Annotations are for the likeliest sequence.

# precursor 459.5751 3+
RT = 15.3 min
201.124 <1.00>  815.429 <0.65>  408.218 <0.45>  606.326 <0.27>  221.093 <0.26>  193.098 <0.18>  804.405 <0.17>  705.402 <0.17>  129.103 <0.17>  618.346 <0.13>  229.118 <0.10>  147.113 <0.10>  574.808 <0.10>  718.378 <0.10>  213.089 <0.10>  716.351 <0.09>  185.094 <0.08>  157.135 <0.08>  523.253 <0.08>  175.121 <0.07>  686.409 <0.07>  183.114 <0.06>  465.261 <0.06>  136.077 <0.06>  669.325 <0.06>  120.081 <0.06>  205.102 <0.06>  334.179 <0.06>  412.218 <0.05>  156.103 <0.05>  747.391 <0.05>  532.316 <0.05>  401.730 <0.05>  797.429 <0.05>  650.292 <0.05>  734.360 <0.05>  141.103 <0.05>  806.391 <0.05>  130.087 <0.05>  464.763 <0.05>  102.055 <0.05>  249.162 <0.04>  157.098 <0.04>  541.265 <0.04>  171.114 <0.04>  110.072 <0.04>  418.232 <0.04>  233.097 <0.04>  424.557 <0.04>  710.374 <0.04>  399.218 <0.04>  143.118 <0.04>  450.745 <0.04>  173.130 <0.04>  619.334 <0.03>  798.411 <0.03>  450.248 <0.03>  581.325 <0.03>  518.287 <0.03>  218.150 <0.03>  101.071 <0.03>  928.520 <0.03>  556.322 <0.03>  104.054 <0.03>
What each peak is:
m/z 147.113: y1 +K
m/z 532.316: y4 +KEQ
m/z 718.378: y6 +GE
m/z 815.429: y7 +P
m/z 408.218: y7(2+)
m/z 928.520: y8 +L
m/z 464.763: y8(2+)
m/z 574.808: y10(2+) +GY
m/z 229.118: b2 +DI
m/z 716.351: b7
m/z 129.103: y1-H2O
m/z 130.087: y1-NH3
m/z 797.429: y7-H2O
m/z 798.411: y7-NH3
m/z 399.218: y7-H2O(2+)
m/z 201.124: a2
m/z 143.118: int(IG-CO)
m/z 171.114: int(IG)
m/z 193.098: int(GY-CO)
m/z 221.093: int(GY)
m/z 334.179: int(IGY)
m/z 541.265: int(PGEKE)
m/z 669.325: int(PGEKEQ)
m/z 101.071: immonium Q
m/z 102.055: immonium E
m/z 136.077: immonium Y
Suggested sequence: DIGYLPGEKEQK (99%)
Precursor mass error: +3.7 ppm
Intensity explained: 61%
Bond coverage: 7 of 11
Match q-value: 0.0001
Protein's organism: Acididesulfobacillus acetoxydans
Measured neutral mass: 1375.703 Da

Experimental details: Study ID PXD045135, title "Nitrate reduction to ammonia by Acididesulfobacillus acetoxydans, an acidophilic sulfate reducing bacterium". The biological source of the sample is Acididesulfobacillus acetoxydans. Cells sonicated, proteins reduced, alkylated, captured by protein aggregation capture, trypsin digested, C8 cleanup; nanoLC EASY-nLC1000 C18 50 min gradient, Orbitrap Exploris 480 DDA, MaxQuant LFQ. Experimental condition: strain: DSM 29876; material: cells; medium: anoxic basal medium with glycerol and yeast extract; time: mid-exponential phase; treatment: nitrate as electron acceptor (20 mM nitrate). The protease here was trypsin. The mass spectrometer used was Orbitrap Exploris 480, with HCD as the fragmentation method.